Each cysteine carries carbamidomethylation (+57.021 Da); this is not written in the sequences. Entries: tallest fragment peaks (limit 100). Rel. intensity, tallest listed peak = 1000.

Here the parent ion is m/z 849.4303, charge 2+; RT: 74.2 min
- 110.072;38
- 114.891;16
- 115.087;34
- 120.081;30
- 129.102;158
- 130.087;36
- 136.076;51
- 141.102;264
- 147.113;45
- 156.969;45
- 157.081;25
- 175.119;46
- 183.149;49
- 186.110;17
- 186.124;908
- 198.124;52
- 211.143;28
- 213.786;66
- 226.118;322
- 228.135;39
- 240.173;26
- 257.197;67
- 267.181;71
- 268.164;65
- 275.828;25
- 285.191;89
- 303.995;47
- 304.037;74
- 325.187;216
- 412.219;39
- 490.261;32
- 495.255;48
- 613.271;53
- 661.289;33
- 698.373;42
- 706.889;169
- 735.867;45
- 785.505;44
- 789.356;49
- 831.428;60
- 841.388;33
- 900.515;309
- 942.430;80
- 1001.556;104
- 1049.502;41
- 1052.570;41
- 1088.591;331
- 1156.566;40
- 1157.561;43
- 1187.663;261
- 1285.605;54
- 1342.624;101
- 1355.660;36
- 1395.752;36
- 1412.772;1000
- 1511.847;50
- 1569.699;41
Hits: {"LNKGETITLDMSGYR": "90%"}
PTMs: none | Chemical formula: C72H120N20O25S | Calculated monoisotopic mass: 1696.8454 Da | Mass error: +0.4 ppm | Intensity explained: 9% | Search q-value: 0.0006 | Order not shown by the fragments: L1-N2, T6-I7, L9-D10, M11-Y14
Annotation:
imm. Y 136.08
y1 175.12
b2 228.14
y5 613.27
y13++ 735.87
y7 841.39
y8 942.43
y10 1156.57
y10 M+1 1157.56
y11 1285.61
y12 1342.62

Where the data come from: The analysed material came from Helicobacter cinaedi CCUG 18818 = ATCC BAA-847. The sample: strain: ATCC BAA-847. Digested with trypsin. Instrument of acquisition: Q Exactive HF.